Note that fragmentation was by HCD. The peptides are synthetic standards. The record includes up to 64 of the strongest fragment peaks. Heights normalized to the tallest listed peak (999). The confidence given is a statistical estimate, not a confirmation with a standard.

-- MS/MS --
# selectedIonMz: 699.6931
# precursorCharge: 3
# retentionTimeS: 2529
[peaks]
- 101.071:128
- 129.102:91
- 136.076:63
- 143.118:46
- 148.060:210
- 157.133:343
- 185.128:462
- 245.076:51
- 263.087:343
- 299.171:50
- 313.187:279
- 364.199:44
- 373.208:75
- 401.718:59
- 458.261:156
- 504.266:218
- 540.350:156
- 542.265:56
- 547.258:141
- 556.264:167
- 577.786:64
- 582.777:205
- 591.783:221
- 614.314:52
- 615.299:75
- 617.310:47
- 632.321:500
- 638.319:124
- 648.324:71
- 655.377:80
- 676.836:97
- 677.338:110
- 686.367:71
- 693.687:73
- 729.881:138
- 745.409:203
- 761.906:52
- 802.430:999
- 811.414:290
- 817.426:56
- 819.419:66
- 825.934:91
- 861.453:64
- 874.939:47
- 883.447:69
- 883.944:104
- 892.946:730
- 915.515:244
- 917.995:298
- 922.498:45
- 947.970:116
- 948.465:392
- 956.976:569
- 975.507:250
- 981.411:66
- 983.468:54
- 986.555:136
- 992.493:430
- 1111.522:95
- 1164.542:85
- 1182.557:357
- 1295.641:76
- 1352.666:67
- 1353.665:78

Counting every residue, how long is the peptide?
Peptide length = 18 residues.

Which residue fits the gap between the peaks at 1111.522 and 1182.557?
The distance between the peaks is 71.035, which fits the residue mass of alanine (A), 71.037.

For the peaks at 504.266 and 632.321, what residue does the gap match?
The gap equals 128.055 and corresponds to glutamine (Q), which has a residue mass of 128.059.

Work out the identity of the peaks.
[(101.07, "imm. Q"), (136.08, "imm. Y"), (148.06, "y1"), (157.13, "a2"), (185.13, "b2"), (245.08, "y2-H2O"), (263.09, "y2"), (299.17, "internal GLQ"), (313.19, "b3"), (364.20, "y6-H2O(2+)"), (373.21, "y6(2+)"), (401.72, "y7(2+)"), (458.26, "y8(2+)"), (504.27, "y4"), (547.26, "b9-H2O(2+)"), (556.26, "b9(2+)"), (582.78, "b10-H2O(2+)"), (591.78, "b10(2+)"), (614.31, "y5-H2O"), (615.30, "y5-NH3"), (632.32, "y5"), (638.32, "y16(3+)"), (648.32, "b11(2+)"), (676.84, "b12(2+)"), (677.34, "b12(2+) 13C"), (686.37, "y12(2+)"), (693.69, "prec-H2O(3+)"), (729.88, "y13(2+)"), (745.41, "y6"), (802.43, "y7"), (811.41, "y14(2+)"), (861.45, "b15(2+)"), (883.94, "y15-H2O(2+)"), (892.95, "y15(2+)"), (915.52, "y8"), (918.00, "b16(2+)"), (947.97, "y16-H2O(2+)"), (948.47, "y16-NH3(2+)"), (956.98, "y16(2+)"), (975.51, "b17(2+)"), (986.56, "y9"), (992.49, "y17(2+)"), (1111.52, "b9"), (1164.54, "b10-H2O"), (1182.56, "b10"), (1295.64, "b11"), (1352.67, "b12"), (1353.67, "b12 13C")]

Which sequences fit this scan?
LAQYYSHFTALGLQKIDE, confident